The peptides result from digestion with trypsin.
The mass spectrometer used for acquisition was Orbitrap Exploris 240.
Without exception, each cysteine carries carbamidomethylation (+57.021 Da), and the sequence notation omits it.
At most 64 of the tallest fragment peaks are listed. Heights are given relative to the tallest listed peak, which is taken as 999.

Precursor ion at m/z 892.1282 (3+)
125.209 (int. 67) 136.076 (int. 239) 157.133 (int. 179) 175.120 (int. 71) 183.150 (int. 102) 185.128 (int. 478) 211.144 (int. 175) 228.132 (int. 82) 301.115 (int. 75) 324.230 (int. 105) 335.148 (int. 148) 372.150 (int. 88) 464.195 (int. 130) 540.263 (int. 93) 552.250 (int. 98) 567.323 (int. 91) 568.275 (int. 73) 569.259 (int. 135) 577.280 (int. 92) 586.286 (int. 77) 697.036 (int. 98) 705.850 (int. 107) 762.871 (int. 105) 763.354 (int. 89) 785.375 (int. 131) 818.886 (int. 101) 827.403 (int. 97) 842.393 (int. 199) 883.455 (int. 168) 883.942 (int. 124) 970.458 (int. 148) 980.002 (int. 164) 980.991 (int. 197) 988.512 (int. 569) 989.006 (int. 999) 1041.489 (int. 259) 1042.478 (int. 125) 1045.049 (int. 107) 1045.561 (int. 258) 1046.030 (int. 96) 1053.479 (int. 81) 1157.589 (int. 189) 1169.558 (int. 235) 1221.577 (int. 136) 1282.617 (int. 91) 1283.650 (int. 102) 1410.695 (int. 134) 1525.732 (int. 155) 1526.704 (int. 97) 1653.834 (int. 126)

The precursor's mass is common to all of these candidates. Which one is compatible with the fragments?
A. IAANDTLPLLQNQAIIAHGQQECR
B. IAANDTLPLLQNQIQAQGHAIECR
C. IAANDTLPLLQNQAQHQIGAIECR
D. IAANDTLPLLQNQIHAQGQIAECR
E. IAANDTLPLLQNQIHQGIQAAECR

(B)

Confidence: 99%
Peaks accounted for: 175.12 y1 | 335.15 y2 | 464.20 y3 | 577.28 y4 | 785.38 y6 | 842.39 y7 | 970.46 y8 | 1041.49 y9 | 1169.56 y10 | 1282.62 y11 | 1410.70 y12 | 705.85 y12++ | 762.87 y13++ | 883.46 y15++ | 988.51 y17++ | 1045.05 y18++ | 185.13 b2 | 586.29 b6 | 980.00 y17-NH3++ | 568.28 b6-H2O | 569.26 b6-NH3 | 157.13 a2 | 183.15 int(LP-CO) | 211.14 int(LP) | 301.12 int(AND) | 324.23 int(LPL) | 372.15 int(AAND) | 989.01 y17++ iso1